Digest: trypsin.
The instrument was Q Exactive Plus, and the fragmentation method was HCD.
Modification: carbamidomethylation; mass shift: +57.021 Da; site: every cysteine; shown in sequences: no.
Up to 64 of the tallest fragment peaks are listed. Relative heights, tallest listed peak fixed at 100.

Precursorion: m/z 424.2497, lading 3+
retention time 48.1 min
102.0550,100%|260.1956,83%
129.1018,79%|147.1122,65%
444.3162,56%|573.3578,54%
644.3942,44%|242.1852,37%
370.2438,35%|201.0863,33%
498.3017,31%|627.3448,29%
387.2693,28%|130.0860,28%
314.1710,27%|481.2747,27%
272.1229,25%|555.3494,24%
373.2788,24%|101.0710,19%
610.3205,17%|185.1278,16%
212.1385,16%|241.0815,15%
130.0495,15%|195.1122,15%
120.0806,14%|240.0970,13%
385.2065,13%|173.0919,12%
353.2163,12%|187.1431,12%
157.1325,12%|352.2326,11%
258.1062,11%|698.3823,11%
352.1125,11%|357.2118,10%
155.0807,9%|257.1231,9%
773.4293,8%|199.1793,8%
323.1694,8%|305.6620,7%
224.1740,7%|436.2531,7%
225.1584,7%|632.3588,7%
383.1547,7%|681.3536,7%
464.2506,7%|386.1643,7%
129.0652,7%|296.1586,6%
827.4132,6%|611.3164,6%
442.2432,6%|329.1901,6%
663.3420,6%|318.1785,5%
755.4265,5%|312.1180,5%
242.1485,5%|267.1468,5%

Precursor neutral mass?
It comes to 1269.727 Da, via (m/z − 1.00728) × 3.

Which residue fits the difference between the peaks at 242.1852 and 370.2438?
gap=128.0586; residue=glutamine (Q); residue mass=128.0586

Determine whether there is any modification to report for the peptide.
No modifications to list.

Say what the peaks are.
147.1122: y1 +K
260.1956: y2 +I
373.2788: y3 +I
187.1431: y3(2+)
444.3162: y4 +A
573.3578: y5 +E
644.3942: y6 +A
773.4293: y7 +E
242.1852: b2 +KL
370.2438: b3 +Q
498.3017: b4 +Q
627.3448: b5 +E
698.3823: b6 +A
129.1018: y1-H2O
130.0860: y1-NH3
555.3494: y5-H2O
755.4265: y7-H2O
442.2432: y8-H2O(2+)
224.1740: b2-H2O
225.1584: b2-NH3
352.2326: b3-H2O
353.2163: b3-NH3
481.2747: b4-NH3
610.3205: b5-NH3
305.6620: b5-NH3(2+)
681.3536: b6-NH3
157.1325: AI-CO internal
173.0919: EA-CO internal
185.1278: AI internal
201.0863: EA internal
240.0970: QE-H2O internal
242.1485: LQ internal
257.1231: QQ internal
258.1062: QE internal
272.1229: AEA internal
296.1586: EAI-H2O internal
314.1710: EAI internal
385.2065: AEAI internal
386.1643: QQE internal
101.0710: Imm-Q
102.0550: Imm-E

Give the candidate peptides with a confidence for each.
KLQQEAEAIIK
Reliability: 99%